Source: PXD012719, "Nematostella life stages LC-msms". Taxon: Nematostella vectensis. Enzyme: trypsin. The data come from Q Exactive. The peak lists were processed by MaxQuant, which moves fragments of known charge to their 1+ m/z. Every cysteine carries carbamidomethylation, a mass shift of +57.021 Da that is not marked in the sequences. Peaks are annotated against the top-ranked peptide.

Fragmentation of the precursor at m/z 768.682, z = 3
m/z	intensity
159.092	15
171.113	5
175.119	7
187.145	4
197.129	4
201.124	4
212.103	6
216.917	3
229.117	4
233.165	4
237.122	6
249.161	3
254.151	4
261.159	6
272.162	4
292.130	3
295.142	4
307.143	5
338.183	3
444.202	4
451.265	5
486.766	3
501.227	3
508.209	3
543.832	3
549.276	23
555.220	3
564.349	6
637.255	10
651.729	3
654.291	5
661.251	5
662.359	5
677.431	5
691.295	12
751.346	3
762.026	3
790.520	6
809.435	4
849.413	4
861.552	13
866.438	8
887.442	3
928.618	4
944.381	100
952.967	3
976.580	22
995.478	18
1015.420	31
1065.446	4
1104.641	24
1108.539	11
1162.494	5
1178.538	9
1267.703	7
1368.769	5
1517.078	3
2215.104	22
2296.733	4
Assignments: 307.143 = y2 +CK | 444.202 = y3 +H | 501.227 = y4 +G | 661.251 = y5 +C | 944.381 = y7 +PW | 1015.420 = y8 +A | 508.209 = y8^2+ | 1162.494 = y9 +F | 212.103 = b2 +NP | 555.220 = b5 +DNN | 654.291 = b6 +V | 866.438 = b8 +LV | 995.478 = b9 +E | 637.255 = b6-NH3 | 849.413 = b8-NH3 | 201.124 = int VE-CO | 229.117 = int VE | 295.142 = int FF | 159.092 = W immonium
Match: NPDNNVLVEFFAPWCGHCK
Posterior probability: 99%
Organism: Nematostella vectensis | Neutral mass: 2303.024 Da | Order taken from the database: N1-P2, D3-N5, L7-V8, P13-W14, C18-K19